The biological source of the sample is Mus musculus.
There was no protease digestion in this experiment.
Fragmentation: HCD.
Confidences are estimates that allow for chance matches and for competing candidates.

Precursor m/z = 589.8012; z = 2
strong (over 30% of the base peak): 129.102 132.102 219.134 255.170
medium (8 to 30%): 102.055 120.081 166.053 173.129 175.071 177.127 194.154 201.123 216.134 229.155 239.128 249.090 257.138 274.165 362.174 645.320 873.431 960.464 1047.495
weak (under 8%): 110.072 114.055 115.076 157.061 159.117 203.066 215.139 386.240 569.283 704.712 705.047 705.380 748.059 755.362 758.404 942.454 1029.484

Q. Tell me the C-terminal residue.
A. Leucine or isoleucine (L/I)

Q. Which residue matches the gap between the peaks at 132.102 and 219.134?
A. A difference of 87.032 is observed; it matches serine (S), residue mass 87.032.

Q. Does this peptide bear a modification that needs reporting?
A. No reportable modification.

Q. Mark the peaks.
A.
132.10: y1
219.13: y2
216.13: b2
386.24: b4
645.32: b7
758.40: b8
873.43: b9
960.46: b10
1047.50: b11
201.12: y2-18
257.14: b6-17^2+
942.45: b10-18
1029.48: b11-18

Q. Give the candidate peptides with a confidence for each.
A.
1. SKGLGSDLDSSL [99%]

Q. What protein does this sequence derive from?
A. Clathrin coat assembly protein AP180 (Snap91, Q61548), residues 748 to 759.